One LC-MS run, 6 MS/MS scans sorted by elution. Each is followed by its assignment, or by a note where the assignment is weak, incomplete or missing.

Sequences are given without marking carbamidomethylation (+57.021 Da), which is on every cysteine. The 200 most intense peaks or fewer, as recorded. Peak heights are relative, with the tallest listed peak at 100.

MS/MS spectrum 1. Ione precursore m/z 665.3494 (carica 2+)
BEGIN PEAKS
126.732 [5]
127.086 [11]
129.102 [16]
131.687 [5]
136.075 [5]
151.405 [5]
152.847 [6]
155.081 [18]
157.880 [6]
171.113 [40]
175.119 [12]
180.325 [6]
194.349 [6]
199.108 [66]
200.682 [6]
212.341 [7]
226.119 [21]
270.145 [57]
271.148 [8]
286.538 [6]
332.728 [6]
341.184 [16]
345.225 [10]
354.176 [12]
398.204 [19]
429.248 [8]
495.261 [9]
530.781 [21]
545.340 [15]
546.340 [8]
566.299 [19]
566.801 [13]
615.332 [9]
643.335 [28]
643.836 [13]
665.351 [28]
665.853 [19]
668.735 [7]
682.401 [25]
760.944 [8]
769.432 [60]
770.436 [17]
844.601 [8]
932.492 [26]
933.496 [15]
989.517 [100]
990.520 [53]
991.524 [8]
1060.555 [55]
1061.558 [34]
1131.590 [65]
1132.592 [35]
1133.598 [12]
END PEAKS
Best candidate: (+26)-TAAAGYSHTVAVR
Confidence: 80%
Competing matches: anything else, 20%
Fragment annotation:
136.075,imm Y
171.113,a(2)
175.119,y(1)
199.108,b(2)
270.145,b(3)
271.148,b(3) iso1
341.184,b(4)
345.225,y(3)
398.204,b(5)
495.261,y(9)++
530.781,y(10)++
545.340,y(5)
546.340,y(5) iso1
566.299,y(11)++
566.801,y(11)++ iso1
665.351,p++
665.853,p++ iso1
682.401,y(6)
769.432,y(7)
770.436,y(7) iso1
932.492,y(8)
933.496,y(8) iso1
989.517,y(9)
990.520,y(9) iso1
991.524,y(9) iso2
1060.555,y(10)
1061.558,y(10) iso1
1131.590,y(11)
1132.592,y(11) iso1
1133.598,y(11) iso2

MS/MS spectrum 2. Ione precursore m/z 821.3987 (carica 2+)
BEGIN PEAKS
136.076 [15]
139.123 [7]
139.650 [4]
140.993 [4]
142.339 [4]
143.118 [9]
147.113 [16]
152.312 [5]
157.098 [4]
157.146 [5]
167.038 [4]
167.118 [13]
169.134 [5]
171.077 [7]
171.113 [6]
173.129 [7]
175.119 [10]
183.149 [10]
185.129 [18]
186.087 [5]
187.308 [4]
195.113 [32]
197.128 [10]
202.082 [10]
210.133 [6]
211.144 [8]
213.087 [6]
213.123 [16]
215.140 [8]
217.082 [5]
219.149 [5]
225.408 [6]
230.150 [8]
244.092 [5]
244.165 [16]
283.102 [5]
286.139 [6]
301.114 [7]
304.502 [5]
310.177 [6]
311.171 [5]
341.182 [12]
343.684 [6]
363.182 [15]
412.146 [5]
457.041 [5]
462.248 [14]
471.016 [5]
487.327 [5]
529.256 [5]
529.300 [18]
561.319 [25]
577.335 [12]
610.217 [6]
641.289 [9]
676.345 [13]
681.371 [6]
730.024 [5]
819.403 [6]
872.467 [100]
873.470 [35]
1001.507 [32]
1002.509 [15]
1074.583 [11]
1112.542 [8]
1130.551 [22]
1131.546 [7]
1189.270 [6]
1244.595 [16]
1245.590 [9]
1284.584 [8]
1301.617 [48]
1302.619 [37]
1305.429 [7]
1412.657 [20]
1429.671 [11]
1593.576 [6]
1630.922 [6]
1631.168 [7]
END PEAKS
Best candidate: (ac)-VAQGNEEPVDVVGMR
Confidence: 85%
Competing matches: anything else, 15%
Fragment annotation:
157.098,int. VG
169.134,int. PV-CO
175.119,y(1)
185.129,a(2)
186.087,int. QG
195.113,b(2)-H2O
197.128,int. PV
213.123,b(2)
244.092,int. NE
283.102,int. GNE-H2O
301.114,int. GNE
341.182,b(3)
363.182,y(3)
462.248,y(4)
561.319,y(5)
641.289,b(6)
676.345,y(6)
872.467,y(8)
873.470,y(8) iso1
1001.507,y(9)
1002.509,y(9) iso1
1112.542,y(10)-H2O
1130.551,y(10)
1131.546,y(10) iso1
1244.595,y(11)
1245.590,y(11) iso1
1284.584,y(12)-NH3
1301.617,y(12)
1302.619,y(12) iso1
1412.657,y(13)-NH3
1429.671,y(13)

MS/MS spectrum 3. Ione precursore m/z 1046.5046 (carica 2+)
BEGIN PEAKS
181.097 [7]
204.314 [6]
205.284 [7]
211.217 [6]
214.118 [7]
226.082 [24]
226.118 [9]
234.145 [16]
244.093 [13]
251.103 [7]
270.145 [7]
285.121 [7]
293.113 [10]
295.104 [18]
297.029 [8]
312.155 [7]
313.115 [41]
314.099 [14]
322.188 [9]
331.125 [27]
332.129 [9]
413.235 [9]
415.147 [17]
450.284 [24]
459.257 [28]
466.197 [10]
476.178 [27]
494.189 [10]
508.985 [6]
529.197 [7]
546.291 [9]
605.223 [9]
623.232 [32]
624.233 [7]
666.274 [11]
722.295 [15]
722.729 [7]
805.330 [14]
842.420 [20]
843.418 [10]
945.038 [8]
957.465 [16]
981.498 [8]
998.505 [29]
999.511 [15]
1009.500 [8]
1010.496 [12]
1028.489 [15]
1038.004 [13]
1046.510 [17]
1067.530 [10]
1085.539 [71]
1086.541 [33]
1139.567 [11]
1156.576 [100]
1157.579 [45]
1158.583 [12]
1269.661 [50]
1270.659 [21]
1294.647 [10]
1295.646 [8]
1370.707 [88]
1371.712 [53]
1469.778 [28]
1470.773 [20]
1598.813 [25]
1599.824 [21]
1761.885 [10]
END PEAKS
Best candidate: (ac)-NSSYEVTLASGVYNDRFK
Confidence: 90%
Fragment annotation:
226.082,b(2)-H2O
244.093,b(2)
251.103,int. SY
293.113,int. YE
313.115,b(3)-H2O
314.099,b(3)-NH3
331.125,b(3)
332.129,b(3) iso1
450.284,y(3)
466.197,a(4)
476.178,b(4)-H2O
494.189,b(4)
605.223,b(5)-H2O
623.232,b(5)
624.233,b(5) iso1
722.295,b(6)
805.330,b(7)-H2O
842.420,y(6)
843.418,y(6) iso1
998.505,y(8)
999.511,y(8) iso1
1046.510,p++
1067.530,y(9)-H2O
1085.539,y(9)
1086.541,y(9) iso1
1156.576,y(10)
1157.579,y(10) iso1
1158.583,y(10) iso2
1269.661,y(11)
1270.659,y(11) iso1
1370.707,y(12)
1371.712,y(12) iso1
1469.778,y(13)
1470.773,y(13) iso1
1598.813,y(14)
1599.824,y(14) iso1
1761.885,y(15)

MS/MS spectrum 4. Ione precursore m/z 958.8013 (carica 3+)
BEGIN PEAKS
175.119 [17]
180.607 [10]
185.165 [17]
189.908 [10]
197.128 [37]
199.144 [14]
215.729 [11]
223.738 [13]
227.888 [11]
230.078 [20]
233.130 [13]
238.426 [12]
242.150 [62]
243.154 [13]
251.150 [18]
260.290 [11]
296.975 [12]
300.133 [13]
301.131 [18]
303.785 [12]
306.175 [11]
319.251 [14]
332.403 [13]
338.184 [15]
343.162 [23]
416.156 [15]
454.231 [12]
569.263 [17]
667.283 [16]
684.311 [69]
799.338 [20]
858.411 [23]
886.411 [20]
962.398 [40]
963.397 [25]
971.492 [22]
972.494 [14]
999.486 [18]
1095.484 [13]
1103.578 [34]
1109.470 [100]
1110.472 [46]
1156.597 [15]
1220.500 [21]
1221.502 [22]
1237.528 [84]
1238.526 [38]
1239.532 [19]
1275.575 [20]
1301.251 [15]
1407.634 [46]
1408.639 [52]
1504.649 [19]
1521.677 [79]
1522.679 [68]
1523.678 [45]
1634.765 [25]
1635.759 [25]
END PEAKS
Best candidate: AAVIDNLKDYHINGIQFYDW(diox)QYR
Confidence: 85%
Competing matches: anything else, 15%
Fragment annotation:
175.119,y(1)
230.078,int. DN
242.150,b(3)
243.154,b(3) iso1
251.150,int. HI
301.131,int. YH
338.184,y(2)
343.162,int. IDN
416.156,int. DYH
667.283,y(4)-NH3
684.311,y(4)
799.338,y(5)
886.411,y(13)++
962.398,y(6)
963.397,y(6) iso1
1103.578,b(10)
1109.470,y(7)
1110.472,y(7) iso1
1220.500,y(8)-NH3
1221.502,y(8)-NH3 iso1
1237.528,y(8)
1238.526,y(8) iso1
1239.532,y(8) iso2
1407.634,y(10)
1408.639,y(10) iso1
1504.649,y(11)-NH3
1521.677,y(11)
1522.679,y(11) iso1
1523.678,y(11) iso2
1634.765,y(12)
1635.759,y(12) iso1

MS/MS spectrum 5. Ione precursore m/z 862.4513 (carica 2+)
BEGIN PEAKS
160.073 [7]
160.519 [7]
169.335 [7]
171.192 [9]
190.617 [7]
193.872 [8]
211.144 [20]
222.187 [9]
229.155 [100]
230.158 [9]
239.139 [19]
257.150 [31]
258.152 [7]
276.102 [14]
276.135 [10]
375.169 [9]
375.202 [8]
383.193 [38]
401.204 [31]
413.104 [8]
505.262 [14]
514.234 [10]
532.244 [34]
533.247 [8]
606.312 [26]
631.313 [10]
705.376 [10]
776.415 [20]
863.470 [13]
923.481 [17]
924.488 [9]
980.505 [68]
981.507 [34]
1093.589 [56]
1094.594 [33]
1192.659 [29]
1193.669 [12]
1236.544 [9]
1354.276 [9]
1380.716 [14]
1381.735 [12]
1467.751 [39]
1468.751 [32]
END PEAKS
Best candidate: (ac)-TISGMVLGFAVTDDKK
Confidence: 85%
Competing matches: anything else, 15%
Fragment annotation:
229.155,a(2)
230.158,a(2) iso1
239.139,b(2)-H2O
257.150,b(2)
258.152,b(2) iso1
276.102,int. SGM
276.135,int. GFA
375.169,int. SGMV
375.202,int. GFAV
383.193,b(4)-H2O
401.204,b(4)
505.262,y(4)
514.234,b(5)-H2O
532.244,b(5)
533.247,b(5) iso1
606.312,y(5)
631.313,b(6)
705.376,y(6)
776.415,y(7)
923.481,y(8)
924.488,y(8) iso1
980.505,y(9)
981.507,y(9) iso1
1093.589,y(10)
1094.594,y(10) iso1
1192.659,y(11)
1193.669,y(11) iso1
1380.716,y(13)
1467.751,y(14)
1468.751,y(14) iso1

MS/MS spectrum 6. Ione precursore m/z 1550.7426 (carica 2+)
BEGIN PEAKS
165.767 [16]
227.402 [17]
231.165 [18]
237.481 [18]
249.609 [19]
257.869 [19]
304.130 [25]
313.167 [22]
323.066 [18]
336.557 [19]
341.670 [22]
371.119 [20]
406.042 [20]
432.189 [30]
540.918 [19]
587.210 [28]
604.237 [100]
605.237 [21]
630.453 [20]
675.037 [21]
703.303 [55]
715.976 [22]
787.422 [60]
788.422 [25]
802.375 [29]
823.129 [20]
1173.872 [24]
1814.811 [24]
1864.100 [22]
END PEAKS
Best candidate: (+26)-NYQGDVVFQPGYTVGYLEQEPILDDSK
Confidence: 40%
Competing matches: anything else, 60%
Fragment annotation:
304.130,b(2)
432.189,b(3)
587.210,b(5)-NH3
604.237,b(5)
605.237,b(5) iso1
703.303,b(6)
787.422,y(7)
788.422,y(7) iso1
802.375,b(7)

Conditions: Biological source: Flavobacterium johnsoniae UW101. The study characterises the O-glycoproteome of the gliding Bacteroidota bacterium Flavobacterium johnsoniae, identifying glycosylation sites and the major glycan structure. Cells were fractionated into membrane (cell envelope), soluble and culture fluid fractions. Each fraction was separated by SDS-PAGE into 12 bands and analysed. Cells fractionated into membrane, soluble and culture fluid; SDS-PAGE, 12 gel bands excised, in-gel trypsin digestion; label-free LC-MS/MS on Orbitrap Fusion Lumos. Recorded for this sample: strain: UW101; extract: SDS-PAGE gel bands, trypsin digest. Digestion of the proteins employed trypsin. Instrument for these spectra: Orbitrap Fusion Lumos.